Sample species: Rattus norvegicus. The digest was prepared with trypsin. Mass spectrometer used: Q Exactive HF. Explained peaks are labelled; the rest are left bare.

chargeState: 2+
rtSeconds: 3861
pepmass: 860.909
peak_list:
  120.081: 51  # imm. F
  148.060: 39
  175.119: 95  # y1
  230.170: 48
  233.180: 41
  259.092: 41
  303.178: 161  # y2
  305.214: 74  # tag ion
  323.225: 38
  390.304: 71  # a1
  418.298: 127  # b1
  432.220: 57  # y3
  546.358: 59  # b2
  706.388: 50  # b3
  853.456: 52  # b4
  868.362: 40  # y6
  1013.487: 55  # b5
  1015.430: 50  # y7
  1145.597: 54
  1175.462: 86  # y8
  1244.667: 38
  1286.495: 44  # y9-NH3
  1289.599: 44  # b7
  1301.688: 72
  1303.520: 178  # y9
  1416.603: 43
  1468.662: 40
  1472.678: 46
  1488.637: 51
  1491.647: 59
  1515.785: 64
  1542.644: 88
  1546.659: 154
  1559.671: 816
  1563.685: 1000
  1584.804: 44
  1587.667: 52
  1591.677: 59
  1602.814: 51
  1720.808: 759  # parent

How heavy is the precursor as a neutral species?
1719.803 Da. Working: subtract the proton mass 1.00728 from the m/z, then multiply by 2.

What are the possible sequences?
  [TMTpro]-IQC[Carbamidomethyl]FC[Carbamidomethyl]FEEQR: 0.99